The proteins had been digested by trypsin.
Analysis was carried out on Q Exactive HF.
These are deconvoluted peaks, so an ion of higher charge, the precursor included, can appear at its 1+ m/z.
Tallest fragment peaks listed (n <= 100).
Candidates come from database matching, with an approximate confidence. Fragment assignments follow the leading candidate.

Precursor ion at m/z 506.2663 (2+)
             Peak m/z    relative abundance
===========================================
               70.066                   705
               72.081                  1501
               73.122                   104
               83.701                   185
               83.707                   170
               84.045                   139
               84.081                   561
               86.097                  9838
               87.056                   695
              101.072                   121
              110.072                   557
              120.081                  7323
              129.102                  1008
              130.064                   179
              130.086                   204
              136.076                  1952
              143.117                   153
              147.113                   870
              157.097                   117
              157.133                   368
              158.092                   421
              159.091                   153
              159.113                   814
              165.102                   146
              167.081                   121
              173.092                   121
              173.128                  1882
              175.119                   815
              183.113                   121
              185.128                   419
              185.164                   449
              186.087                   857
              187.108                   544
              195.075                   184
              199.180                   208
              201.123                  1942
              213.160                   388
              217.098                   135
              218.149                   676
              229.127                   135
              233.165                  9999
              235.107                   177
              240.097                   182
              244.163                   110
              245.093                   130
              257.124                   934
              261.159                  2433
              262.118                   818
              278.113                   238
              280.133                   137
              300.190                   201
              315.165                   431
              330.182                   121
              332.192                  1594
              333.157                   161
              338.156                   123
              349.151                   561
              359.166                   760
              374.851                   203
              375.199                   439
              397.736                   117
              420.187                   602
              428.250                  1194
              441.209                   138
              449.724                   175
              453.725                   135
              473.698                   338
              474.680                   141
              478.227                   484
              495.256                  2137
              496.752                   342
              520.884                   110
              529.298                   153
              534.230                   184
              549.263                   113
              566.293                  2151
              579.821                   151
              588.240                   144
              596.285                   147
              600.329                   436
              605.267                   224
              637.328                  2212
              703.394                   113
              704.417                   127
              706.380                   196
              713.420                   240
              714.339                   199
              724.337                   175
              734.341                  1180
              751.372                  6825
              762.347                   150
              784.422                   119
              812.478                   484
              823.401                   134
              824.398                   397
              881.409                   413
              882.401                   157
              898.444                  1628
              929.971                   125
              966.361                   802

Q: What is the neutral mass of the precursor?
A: The expression (m/z − 1.00728) × 2 evaluates to 1010.518 Da.

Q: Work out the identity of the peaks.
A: y(1) = 147.113, y(2) = 218.149, y(3) = 332.192, y(4) = 495.256, y(5) = 566.293, y(6) = 637.328, y(7) = 751.372, y(8) = 898.444, y(8)++ = 449.724, b(2) = 261.159, b(3) = 375.199, y(1)-H2O = 129.102, y(1)-NH3 = 130.086, y(2)-NH3 = 201.123, y(3)-NH3 = 315.165, y(4)-NH3 = 478.227, y(5)-NH3 = 549.263, y(7)-NH3 = 734.341, y(8)-NH3 = 881.409, y(8)-NH3++ = 441.209, a(2) = 233.165, int NA-CO = 158.092, int NA = 186.087, int AY = 235.107, int NAA = 257.124, int FN = 262.118, int YN = 278.113, int FNA = 333.157, int AYN = 349.151, int NAAY = 420.187, Imm-K-NH3 = 84.081, Imm-L/I = 86.097, Imm-N = 87.056, Imm-F = 120.081, Imm-Y = 136.076

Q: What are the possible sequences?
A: LFNAAYNAK
Chance of being right: 99%

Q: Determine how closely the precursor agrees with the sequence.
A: Against the calculated m/z of 506.2665, the error is -0.5 ppm.

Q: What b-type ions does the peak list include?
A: b2 and b3.